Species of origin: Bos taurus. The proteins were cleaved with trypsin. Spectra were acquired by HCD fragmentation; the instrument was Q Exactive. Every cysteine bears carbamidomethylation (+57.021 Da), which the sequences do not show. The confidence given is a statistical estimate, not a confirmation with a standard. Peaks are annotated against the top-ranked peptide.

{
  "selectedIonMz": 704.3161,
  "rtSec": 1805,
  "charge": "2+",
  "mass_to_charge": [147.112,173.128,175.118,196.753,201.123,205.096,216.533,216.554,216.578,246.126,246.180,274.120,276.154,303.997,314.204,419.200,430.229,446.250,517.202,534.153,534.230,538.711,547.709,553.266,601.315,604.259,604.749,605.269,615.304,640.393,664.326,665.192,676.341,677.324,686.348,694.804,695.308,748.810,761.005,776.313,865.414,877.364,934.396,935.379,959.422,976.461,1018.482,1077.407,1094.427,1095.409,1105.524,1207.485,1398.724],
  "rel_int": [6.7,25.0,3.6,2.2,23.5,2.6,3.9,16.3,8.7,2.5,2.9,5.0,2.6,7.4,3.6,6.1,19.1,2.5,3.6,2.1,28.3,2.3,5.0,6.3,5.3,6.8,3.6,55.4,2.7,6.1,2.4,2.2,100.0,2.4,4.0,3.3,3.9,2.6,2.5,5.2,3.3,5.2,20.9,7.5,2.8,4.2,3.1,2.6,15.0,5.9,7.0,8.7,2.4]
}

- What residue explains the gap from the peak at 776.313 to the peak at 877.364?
  Delta = 101.051; match: threonine (T) (residue mass 101.048).

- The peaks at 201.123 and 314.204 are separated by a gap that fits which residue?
  Between the peaks lies a gap of 113.081, matching leucine or isoleucine (L/I), for which the residue mass is 113.084.

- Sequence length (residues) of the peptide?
  A total of 13 residues.

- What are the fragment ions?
  147.11 (y1+ +K), 430.23 (y4+ +PAD), 776.31 (y7+ +CGQ[Deamidated]), 877.36 (y8+ +T), 934.40 (y9+ +G), 1094.43 (y10+ +C), 547.71 (y10++), 1207.49 (y11+ +L), 604.26 (y11++), 201.12 (b2+ +TV), 314.20 (b3+ +L), 1077.41 (y10-NH3+), 538.71 (y10-H2O++), 173.13 (a2+), 695.31 (parent-H2O++)

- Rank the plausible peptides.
  TVLCGTCGQ[Deamidated]PADK
Confidence in the match: fairly high, 95%